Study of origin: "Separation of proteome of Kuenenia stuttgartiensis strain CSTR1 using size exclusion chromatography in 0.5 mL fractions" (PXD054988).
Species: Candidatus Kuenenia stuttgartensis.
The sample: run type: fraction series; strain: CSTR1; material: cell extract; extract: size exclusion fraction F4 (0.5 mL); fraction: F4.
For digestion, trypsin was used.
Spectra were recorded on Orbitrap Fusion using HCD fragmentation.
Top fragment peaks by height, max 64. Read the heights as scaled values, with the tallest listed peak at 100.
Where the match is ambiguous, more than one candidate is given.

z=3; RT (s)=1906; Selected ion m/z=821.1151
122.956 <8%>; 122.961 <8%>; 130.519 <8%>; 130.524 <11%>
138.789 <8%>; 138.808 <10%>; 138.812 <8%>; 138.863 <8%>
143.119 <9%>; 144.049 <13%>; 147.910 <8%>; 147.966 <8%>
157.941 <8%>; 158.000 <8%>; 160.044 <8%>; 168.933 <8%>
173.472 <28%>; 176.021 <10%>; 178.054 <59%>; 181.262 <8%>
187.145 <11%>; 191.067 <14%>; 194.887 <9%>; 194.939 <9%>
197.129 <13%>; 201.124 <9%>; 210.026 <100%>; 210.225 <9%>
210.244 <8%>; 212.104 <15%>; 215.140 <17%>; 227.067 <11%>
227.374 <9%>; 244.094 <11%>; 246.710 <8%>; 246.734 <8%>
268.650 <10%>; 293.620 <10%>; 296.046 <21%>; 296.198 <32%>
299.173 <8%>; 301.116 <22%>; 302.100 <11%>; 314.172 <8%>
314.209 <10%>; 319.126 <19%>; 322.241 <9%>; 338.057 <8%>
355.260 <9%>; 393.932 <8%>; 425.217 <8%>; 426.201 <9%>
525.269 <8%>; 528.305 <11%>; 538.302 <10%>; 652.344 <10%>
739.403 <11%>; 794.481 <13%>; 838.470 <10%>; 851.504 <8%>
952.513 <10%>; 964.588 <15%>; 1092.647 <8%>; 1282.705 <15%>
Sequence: ITVVDPNVNLNPNLKEVIGLQDG, 90%
Formula: C108H181N29O36
Calculated mass: 2460.3224 Da
Backbone bonds with an ion: 9 of 22
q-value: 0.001
Protein: S-layer protein (KsCSTR_09970, A0A6G7GLF5)
Position in protein: 219-241
Protein's organism: Kuenenia stuttgartiensis
Observed mass: 2460.323 Da
Order taken from the database: I1-T2, V4-D5, P6-N7, L10-N11, P12-L20, D22-G23
Peak assignments: b3-H2O = 296.198 | y3-H2O = 301.116 | y3 = 319.126 | b2 = 215.140 | y12 = 1282.705 | y2 = 191.067 | b2-H2O = 197.129 | a2 = 187.145 | b5 = 528.305 | y3-NH3 = 302.100 | b7 = 739.403 | b9 = 952.513 | internal PNVNLN = 652.344 | internal PNVNL = 538.302 | b3 = 314.209 | b8 = 838.470 | internal VDPN = 426.201 | internal VVD = 314.172 | internal GLQ = 299.173 | internal PNVN = 425.217